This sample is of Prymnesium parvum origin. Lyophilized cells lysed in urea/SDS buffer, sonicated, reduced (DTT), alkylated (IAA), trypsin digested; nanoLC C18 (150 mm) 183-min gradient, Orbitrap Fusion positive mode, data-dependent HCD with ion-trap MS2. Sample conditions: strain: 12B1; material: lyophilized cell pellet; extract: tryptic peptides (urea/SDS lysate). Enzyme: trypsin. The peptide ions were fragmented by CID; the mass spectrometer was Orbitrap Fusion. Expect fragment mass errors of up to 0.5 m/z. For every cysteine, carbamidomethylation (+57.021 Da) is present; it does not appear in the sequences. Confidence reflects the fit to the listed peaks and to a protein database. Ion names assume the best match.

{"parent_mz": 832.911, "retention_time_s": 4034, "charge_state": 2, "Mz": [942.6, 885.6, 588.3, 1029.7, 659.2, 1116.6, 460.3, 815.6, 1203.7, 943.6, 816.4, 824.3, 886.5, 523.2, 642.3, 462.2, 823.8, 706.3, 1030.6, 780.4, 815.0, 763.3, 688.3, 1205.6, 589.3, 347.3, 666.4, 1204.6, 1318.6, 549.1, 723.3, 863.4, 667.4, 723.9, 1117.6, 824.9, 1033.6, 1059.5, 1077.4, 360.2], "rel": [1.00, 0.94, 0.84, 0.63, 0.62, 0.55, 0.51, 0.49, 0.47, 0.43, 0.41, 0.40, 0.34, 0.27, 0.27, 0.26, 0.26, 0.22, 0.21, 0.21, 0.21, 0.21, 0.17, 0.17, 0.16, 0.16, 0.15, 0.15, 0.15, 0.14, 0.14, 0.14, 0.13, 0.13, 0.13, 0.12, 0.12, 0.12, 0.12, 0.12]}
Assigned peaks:
- 347.3: y3 +TAR
- 460.3: y4 +L
- 588.3: y5 +Q
- 885.6: y8 +PSL
- 942.6: y9 +G
- 1029.7: y10 +S
- 1116.6: y11 +S
- 1203.7: y12 +S
- 723.9: y14^2 +NE
- 462.2: b4
- 549.1: b5 +S
- 723.3: b7 +SS
- 780.4: b8 +G
- 1205.6: b12
- 1318.6: b13 +L
- 706.3: b7-17
- 763.3: b8-17
- 1059.5: b11-18
- 824.3: precursor-18^2
- 589.3: y5 13C
- 886.5: y8 13C
- 943.6: y9 13C
- 1030.6: y10 13C
- 1117.6: y11 13C
- 1204.6: y12 13C
Peptide: FANESSSGPSLQLTAR
Match confidence: almost certain
Modified residues: none; Formula: C70H113N21O26; Explained intensity: 71%; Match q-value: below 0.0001; From protein: Uncharacterized protein (AB1Y20_017509, A0AB34JMU9); Position in protein: 488-503; Species: Prymnesium parvum; Neutral mass: 1663.807 Da; Residues the ladder does not order: F1-A2, N3-E4, P9-L11, T14-R16